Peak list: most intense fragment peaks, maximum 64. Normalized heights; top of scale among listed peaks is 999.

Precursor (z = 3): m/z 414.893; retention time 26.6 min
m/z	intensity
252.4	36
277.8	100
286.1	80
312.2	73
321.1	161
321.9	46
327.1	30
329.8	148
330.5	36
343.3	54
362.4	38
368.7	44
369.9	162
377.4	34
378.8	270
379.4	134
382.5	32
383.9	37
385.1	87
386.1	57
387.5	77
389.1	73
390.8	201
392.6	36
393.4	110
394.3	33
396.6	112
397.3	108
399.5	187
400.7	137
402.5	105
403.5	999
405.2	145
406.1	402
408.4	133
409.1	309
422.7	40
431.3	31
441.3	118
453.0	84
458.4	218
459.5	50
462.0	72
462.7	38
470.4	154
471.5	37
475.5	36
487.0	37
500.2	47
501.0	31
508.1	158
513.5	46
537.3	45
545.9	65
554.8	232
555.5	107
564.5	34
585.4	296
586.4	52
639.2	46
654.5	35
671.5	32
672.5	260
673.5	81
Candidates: {"K(+6.02)GEHLSDAFAR(+6.02)": 0.99}
Modified residues: a heavy SILAC label on K1 and a heavy SILAC label on R11
Formula: C41[13C]12H83N17O17
Calculated mass: 1241.6555 Da
Matched intensity: 31%
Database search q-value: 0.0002
Protein match: Glutathione S-transferase theta-1 (Gstt1, Q64471)
Taxon: Mus musculus
Neutral mass: 1241.657 Da
Fragment annotation:
  409.1 precursor-H2O 3+
  585.4 y(5)
  672.5 y(6)
  554.8 y(10) 2+
  458.4 b(4)
  399.5 y(3)
  470.4 y(4)
  329.8 b(6) 2+
  441.3 b(4)-NH3
  393.4 y(7) 2+
  673.5 y(6) iso1
  586.4 y(5) iso1
  459.5 b(4) iso1
  471.5 y(4) iso1
  252.4 y(2)

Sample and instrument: The biological source of the sample is Mus musculus. Conditions of this sample: strain: TtT/GF; material: cultured cells; silac mix: vehicle (light) and SB431542 TGFβ receptor I inhibitor (heavy); fraction: fraction 23. Proteolysis: trypsin. The mass spectrometer used for acquisition was LTQ Orbitrap. MS2 resolution: low (0.5 m/z tolerance).